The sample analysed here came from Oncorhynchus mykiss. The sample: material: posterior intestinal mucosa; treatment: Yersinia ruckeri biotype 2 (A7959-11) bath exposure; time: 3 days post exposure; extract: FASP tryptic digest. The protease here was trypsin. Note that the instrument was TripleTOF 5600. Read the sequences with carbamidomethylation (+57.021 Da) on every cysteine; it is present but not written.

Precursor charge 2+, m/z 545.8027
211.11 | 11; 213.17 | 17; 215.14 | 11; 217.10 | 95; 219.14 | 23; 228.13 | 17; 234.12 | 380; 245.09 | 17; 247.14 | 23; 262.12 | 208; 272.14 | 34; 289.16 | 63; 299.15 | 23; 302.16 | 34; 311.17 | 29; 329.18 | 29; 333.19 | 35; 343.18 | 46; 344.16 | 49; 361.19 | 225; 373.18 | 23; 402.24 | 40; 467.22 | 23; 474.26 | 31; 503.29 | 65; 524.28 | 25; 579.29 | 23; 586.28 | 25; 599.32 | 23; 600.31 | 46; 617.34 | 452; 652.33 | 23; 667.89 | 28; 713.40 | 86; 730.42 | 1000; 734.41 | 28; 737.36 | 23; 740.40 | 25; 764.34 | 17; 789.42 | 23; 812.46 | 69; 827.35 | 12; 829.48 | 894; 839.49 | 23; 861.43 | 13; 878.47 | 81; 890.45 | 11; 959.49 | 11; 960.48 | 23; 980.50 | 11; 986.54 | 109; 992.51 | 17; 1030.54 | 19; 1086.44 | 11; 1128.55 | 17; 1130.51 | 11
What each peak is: {"289.16": "y2", "402.24": "y3", "503.29": "y4", "617.34": "y5", "730.42": "y6", "829.48": "y7", "262.12": "b2", "361.19": "b3", "272.14": "y2-NH3", "599.32": "y5-H2O", "600.31": "y5-NH3", "713.40": "y6-NH3", "812.46": "y7-NH3", "343.18": "b3-H2O", "344.16": "b3-NH3", "234.12": "a2", "333.19": "a3", "228.13": "internal IN"}
Candidate: NFVINTINR
Conf.: very strong
Modified residues: none
Calculated mass: 1089.5931 Da
Residues whose order the peaks leave open: N1-F2, N8-R9